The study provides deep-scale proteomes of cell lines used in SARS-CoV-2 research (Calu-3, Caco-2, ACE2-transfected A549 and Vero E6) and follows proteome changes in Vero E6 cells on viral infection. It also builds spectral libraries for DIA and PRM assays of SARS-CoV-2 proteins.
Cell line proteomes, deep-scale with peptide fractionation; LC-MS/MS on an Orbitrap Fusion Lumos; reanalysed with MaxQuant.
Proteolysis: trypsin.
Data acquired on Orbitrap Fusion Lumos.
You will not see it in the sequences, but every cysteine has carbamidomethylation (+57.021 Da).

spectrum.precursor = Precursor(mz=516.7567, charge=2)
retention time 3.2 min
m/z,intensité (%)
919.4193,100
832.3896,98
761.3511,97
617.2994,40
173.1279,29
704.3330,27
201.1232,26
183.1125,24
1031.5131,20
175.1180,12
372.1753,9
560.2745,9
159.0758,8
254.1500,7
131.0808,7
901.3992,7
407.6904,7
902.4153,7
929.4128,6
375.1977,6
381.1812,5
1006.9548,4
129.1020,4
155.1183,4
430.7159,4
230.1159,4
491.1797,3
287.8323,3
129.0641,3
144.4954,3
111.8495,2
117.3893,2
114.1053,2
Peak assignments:
mz,ion
175.12,y1 +R
375.20,y3 +AE
560.27,y5 +GQ
617.30,y6 +G
704.33,y7 +S
761.35,y8 +G
381.18,y8^2
832.39,y9 +A
919.42,y10 +S
201.12,b2 +IS
372.18,y8-18^2
407.69,y9-18^2
183.11,b2-18
254.15,b3-18
173.13,a2
129.06,AG internal
131.08,SA-28 internal
159.08,SA internal
Proposed peptide: ISAGSGGQAER 99%
Modified residues: none
Chemical formula: C40H69N15O17
Share of listed intensity explained: 87%
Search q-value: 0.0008
Neutral mass: 1031.499 Da
Order not fixed by the main ion series: G7-Q8, A9-E10